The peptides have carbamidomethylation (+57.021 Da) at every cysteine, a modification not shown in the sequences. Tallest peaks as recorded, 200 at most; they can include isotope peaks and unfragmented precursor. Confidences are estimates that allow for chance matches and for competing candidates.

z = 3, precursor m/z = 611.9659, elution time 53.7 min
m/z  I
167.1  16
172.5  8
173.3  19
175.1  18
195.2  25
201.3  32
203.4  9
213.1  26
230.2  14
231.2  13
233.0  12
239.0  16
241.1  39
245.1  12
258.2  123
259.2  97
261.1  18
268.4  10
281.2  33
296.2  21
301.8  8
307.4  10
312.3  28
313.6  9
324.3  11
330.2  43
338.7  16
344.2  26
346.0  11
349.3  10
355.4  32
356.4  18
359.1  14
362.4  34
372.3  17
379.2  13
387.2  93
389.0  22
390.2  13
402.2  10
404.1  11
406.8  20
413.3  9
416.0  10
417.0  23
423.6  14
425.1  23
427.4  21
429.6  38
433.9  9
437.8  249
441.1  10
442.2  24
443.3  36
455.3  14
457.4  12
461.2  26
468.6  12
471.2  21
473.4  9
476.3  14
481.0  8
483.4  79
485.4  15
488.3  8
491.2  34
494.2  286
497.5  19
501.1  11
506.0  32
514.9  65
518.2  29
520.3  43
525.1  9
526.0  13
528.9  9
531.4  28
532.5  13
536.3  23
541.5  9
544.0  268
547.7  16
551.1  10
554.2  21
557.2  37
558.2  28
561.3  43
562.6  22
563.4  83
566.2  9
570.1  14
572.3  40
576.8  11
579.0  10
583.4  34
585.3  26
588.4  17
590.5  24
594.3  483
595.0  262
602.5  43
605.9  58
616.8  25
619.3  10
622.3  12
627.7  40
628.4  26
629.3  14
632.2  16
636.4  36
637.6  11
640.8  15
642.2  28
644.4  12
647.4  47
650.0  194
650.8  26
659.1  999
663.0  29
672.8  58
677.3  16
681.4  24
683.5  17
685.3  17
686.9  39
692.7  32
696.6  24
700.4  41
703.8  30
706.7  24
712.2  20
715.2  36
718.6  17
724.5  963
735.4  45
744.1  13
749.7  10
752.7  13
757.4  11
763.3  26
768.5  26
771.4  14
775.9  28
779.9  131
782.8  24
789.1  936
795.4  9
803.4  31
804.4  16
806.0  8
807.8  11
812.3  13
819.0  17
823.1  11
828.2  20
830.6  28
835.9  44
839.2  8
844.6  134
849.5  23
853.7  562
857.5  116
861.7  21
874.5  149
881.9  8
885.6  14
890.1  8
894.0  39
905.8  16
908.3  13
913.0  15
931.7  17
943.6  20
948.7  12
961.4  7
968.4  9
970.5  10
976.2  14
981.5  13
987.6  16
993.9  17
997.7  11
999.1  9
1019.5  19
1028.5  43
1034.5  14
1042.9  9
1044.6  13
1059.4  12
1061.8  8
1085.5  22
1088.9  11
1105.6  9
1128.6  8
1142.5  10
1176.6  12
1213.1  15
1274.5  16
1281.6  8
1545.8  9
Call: GAEEMETVIPTDVMRR
Reliability: confident
Other possibilities: none in contention
Molecular formula: C75H128N22O27S2
Calculated monoisotopic mass: 1832.8761 Da
Intensity explained: 61%
Neutral mass: 1832.876 Da
Order not fixed by the main ion series: G1-A2, P10-D12, M14-R15
Annotated peaks: 561.3 (y4) | 874.5 (y7) | 437.8 (y7++) | 494.2 (y8++) | 544.0 (y9++) | 594.3 (y10++) | 659.1 (y11++) | 724.5 (y12++) | 789.1 (y13++) | 853.7 (y14++) | 258.2 (b3) | 387.2 (b4) | 518.2 (b5) | 647.4 (b6) | 686.9 (b13++) | 830.6 (b15++) | 857.5 (y7-NH3) | 650.0 (y11-H2O++) | 779.9 (y13-H2O++) | 844.6 (y14-H2O++) | 563.4 (y14-H2O+++)

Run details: Organism(s): Pogona vitticeps. The proteins had been digested by trypsin. What were the spectra measured on? Orbitrap Fusion Lumos. Fragment masses are of low resolution, good to about 0.5 m/z.